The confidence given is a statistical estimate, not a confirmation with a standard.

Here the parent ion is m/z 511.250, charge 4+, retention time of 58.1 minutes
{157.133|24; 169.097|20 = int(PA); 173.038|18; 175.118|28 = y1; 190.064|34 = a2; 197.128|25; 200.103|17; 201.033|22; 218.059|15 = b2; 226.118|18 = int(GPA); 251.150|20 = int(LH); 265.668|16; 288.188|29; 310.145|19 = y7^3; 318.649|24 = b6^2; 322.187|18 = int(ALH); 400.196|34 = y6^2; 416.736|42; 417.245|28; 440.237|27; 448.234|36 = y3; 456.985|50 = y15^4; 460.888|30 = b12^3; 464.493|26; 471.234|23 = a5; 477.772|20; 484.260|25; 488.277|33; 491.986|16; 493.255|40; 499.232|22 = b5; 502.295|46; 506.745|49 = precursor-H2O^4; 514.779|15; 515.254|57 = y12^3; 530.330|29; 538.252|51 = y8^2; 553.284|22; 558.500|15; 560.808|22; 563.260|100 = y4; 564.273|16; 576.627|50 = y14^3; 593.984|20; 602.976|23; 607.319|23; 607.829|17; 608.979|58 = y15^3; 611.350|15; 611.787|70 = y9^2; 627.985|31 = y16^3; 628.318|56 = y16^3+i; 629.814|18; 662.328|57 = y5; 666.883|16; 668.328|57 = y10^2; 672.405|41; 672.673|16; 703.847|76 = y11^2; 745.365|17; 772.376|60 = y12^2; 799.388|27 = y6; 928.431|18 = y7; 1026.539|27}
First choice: C(+57.02)GPALHALFFEHVDC(+57.02)LR 99%
Modifications: carbamidomethylation on C1 and carbamidomethylation on C15
Theoretical neutral mass: 2040.9662 Da
Share of listed intensity explained: 60%
Protein match: AP2 domain transcription factor AP2VIIa-4 (AP2VIIA4, S8F917)
Protein positions: 1421-1437
Stretches of unproven order: A4-L5, C15-L16

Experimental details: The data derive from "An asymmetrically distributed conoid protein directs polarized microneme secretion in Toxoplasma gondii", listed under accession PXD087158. Source organism: Toxoplasma gondii ME49. Conditions of this sample: extract: streptavidin enrichment of biotinylated proteins, in-gel tryptic digest. Proteolytic enzyme: trypsin.